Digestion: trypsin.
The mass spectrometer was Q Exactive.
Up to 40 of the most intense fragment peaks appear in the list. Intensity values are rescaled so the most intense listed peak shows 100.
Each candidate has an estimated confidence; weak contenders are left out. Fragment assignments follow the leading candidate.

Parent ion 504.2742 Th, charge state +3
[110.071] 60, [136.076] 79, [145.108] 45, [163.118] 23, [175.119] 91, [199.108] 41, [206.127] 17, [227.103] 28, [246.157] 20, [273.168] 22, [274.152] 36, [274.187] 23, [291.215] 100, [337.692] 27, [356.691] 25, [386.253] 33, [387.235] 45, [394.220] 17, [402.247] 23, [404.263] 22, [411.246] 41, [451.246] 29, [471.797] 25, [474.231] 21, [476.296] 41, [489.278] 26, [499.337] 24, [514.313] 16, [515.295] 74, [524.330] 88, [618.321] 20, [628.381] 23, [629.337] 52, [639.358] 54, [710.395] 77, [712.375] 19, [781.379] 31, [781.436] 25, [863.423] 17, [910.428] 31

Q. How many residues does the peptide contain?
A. 12 amino acid residues.

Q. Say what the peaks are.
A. 175.12 = y1 +R, 274.19 = y2 +V, 411.25 = y3 +H, 206.13 = y3++, 524.33 = y4 +L, 639.36 = y5 +N(+0.98), 710.40 = y6 +A, 781.44 = y7 +A, 274.15 = b1 +(+144.10)-E, 387.24 = b2 +L, 515.30 = b3 +Q, 629.34 = b4 +N, 394.22 = y3-NH3, 712.38 = b5-H2O, 246.16 = a1, 110.07 = H immonium, 145.11 = cleaved tag

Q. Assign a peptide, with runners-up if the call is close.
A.
#1 (+144.10)-ELQNTAAN(+0.98)LHVR (99%)

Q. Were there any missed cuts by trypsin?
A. None were missed.